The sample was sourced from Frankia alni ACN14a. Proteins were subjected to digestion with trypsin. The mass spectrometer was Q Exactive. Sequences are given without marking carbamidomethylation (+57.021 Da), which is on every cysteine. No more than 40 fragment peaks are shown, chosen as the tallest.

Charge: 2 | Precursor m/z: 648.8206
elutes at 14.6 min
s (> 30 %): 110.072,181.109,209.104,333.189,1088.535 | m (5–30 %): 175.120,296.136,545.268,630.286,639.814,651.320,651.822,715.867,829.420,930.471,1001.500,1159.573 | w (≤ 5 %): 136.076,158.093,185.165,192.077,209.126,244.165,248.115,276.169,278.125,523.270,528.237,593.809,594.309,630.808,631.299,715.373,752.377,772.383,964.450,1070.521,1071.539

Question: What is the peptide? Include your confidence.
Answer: HASATGNLPDGTR
Probability correct: 0.99
Other possibilities: none close

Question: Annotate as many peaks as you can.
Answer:
m/z 110.072: immonium H
m/z 158.093: y1-NH3
m/z 175.120: y1
m/z 181.109: a2
m/z 209.104: b2
m/z 276.169: y2
m/z 278.125: b3-H2O
m/z 296.136: b3
m/z 333.189: y3
m/z 528.237: y5-NH3
m/z 545.268: y5
m/z 639.814: parent-H2O 2+
m/z 752.377: b8
m/z 829.420: y8
m/z 930.471: y9
m/z 964.450: b10
m/z 1001.500: y10
m/z 1070.521: y11-H2O
m/z 1088.535: y11
m/z 1159.573: y12

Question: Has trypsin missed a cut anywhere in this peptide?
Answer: None present.

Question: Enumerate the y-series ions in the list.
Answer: y1, y2, y3, y5, y8, y9, y10, y11 and y12.

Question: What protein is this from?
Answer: LysR-family transcriptional regulator (FRAAL5652, Q0RE29), residues 294 to 306.